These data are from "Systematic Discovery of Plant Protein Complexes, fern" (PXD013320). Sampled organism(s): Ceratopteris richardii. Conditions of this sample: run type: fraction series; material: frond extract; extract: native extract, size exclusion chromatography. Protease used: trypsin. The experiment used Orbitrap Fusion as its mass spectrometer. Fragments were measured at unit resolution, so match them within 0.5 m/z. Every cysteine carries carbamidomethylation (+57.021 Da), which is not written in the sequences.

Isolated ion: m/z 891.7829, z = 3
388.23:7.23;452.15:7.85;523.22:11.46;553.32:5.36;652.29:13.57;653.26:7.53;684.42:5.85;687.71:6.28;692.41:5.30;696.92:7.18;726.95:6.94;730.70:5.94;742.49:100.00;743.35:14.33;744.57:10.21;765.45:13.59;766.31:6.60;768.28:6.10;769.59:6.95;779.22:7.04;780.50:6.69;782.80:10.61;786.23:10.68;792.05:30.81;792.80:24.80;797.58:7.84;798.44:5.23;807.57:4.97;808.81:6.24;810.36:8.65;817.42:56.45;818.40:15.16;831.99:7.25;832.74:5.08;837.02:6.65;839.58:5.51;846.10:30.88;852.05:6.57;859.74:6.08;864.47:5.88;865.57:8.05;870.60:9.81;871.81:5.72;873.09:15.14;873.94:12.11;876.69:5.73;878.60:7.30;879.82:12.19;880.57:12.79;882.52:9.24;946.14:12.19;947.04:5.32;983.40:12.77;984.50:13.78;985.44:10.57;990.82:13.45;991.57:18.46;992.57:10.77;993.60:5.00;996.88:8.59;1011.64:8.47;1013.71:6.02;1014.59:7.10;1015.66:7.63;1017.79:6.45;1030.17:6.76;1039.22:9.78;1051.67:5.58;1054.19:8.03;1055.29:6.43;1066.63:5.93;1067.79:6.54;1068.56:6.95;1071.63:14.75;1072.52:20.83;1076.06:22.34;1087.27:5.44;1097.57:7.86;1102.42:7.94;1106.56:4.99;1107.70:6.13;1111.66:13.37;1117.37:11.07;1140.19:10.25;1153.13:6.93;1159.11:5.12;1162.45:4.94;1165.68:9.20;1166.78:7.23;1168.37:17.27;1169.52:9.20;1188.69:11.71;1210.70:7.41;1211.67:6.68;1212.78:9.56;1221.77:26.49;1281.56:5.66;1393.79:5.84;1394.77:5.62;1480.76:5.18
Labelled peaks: 846.10: b16^2, 792.05: y22^3, 1221.77: b23^2, 1076.06: b20^2, 1168.37: y11, 765.45: y7, 652.29: y6, 1111.66: b21^2, 880.57: b17-H2O^2, 983.40: y9, 946.14: b18-H2O^2, 523.22: y5, 1140.19: b22^2, 1212.78: b23-H2O^2, 1169.52: y11 M+1, 810.36: b15^2, 1011.64: b19^2, 452.15: y4, 696.92: b13^2, 766.31: y7 M+1, 1281.56: y12
Top candidate: LSVLLHDVDQANSINASMLEAGYGR 99%
Modifications: none | Formula: C114H185N33O39S | Monoisotopic mass: 2672.3228 Da | Bonds covered: 11 of 24 | Protein's organism: Ceratopteris richardii | Observed mass: 2672.327 Da